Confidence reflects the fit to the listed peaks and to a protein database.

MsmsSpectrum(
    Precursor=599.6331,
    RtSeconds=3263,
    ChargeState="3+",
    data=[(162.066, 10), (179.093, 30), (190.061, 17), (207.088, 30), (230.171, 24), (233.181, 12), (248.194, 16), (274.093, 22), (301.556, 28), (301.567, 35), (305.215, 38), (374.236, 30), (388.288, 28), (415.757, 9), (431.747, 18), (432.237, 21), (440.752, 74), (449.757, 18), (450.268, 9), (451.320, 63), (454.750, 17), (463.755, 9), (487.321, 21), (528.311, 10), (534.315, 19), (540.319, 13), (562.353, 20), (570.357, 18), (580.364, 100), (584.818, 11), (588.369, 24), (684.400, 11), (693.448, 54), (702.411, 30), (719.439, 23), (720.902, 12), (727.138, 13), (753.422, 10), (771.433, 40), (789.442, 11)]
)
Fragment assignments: 305.215 cleaved tag, 415.757 y4²⁺, 450.268 y5-H3PO4²⁺, 451.320 y1, 487.321 b2-H3PO4, 562.353 y2-H2O, 580.364 y2, 588.369 b3-H3PO4, 693.448 y3, 702.411 b4-H3PO4
Likeliest peptide: [TMTpro]-S[Phospho]LTNS[Phospho]HLEK[TMTpro]
Posterior probability: 0.90
Could also be: [TMTpro]-SLT[Phospho]NS[Phospho]HLEK[TMTpro], 0.05
Modifications: a TMTpro tag on the N-terminus, phosphorylation on S1, phosphorylation on S5 and a TMTpro tag on K9; Molecular formula: C59[13C]14H125N15[15N]4O28P2; Calculated mass: 1795.8768 Da; Precursor mass error: +0.4 ppm; From protein: Sodium-coupled neutral amino acid symporter 1 (Slc38a1, Q8K2P7); Residues: 52-60; Stretches of unproven order: S1-S5

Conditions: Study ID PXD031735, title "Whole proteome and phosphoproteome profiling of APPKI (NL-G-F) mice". Origin (species): Mus musculus. Sample conditions: material: brain. The proteins had been digested by trypsin. Spectra were acquired by HCD fragmentation; the instrument was Q Exactive HF.